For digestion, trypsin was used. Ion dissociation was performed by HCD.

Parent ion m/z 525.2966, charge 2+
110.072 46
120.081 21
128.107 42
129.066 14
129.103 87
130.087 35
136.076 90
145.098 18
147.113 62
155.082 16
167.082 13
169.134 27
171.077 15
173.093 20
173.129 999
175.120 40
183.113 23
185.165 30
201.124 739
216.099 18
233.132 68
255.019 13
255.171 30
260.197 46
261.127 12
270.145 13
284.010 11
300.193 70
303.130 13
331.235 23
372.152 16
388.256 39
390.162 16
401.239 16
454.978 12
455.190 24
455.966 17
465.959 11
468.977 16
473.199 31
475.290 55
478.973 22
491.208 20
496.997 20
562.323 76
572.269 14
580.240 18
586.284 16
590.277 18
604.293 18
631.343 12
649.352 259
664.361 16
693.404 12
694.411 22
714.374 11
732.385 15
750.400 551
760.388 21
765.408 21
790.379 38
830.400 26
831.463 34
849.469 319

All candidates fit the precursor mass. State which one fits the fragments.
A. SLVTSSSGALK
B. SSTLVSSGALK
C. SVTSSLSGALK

The answer is SLVTSSSGALK, option A. Matching b and y ions: 12 for A, 7 for B and 6 for C.

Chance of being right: 99%
Assignments: 173.129 [a(2)], 201.124 [b(2)], 750.400 [y(8)], 849.469 [y(9)], 649.352 [y(7)], 129.103 [y(1)-18], 562.323 [y(6)], 300.193 [b(3)], 147.113 [y(1)], 475.290 [y(5)], 260.197 [y(2)], 388.256 [y(4)], 130.087 [y(1)-17], 831.463 [y(9)-18], 183.113 [b(2)-18], 331.235 [y(3)], 216.099 [int SGA], 401.239 [b(4)], 732.385 [y(8)-18], 129.066 [int GA], 303.130 [int SSGA], 631.343 [y(7)-18]